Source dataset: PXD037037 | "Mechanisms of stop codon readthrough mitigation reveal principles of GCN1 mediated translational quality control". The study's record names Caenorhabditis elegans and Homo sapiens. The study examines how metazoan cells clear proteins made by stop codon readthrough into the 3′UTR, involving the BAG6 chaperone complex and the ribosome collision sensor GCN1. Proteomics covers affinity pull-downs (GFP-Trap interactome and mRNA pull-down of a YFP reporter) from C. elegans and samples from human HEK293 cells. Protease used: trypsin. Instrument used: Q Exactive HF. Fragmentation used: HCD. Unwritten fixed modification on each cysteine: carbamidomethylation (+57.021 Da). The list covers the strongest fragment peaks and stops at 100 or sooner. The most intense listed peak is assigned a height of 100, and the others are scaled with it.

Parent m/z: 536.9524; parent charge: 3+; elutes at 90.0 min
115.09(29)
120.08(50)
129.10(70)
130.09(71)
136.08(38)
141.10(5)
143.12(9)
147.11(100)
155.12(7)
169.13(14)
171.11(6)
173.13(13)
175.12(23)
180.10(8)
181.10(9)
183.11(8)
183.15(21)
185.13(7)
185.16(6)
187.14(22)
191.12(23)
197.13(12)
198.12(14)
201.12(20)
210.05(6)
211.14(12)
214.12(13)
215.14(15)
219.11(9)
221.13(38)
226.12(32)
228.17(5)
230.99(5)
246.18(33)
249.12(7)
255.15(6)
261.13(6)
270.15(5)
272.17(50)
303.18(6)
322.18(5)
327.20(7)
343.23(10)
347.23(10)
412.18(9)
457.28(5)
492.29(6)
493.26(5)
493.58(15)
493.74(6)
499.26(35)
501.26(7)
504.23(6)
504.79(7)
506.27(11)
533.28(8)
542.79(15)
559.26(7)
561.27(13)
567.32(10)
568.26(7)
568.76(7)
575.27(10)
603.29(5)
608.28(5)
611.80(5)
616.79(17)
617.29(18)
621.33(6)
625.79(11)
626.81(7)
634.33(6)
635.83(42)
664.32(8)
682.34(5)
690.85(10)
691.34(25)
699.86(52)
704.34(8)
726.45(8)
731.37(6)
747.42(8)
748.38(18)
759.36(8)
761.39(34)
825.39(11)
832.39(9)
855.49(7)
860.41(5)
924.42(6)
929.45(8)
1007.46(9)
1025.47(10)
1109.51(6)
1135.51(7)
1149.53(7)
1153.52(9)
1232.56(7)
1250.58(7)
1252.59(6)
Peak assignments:
120.08: imm(F)
129.10: y1-H2O
130.09: y1-NH3
136.08: imm(Y)
147.11: y1
183.15: a2
211.14: b2
228.17: y2-H2O
246.18: y2
347.23: y3
412.18: internal PQGE
493.26: y8(2+)
499.26: y13(3+)
542.79: y9(2+)
635.83: y11(2+)
682.34: y6
690.85: y12-H2O(2+)
691.34: y12-NH3(2+)
699.86: y12(2+)
748.38: y13(2+)
ID: LPQGEVRFDGYTVK
Match probability: 0.99
Modified residues: none
Elemental formula: C73H113N19O22
Calculated mass: 1607.8308 Da
Bond coverage: 9 of 13
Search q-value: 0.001
Species: Caenorhabditis elegans
Precursor neutral mass: 1607.835 Da
Residues the ladder does not order: G4-E5, R7-F8, D9-Y11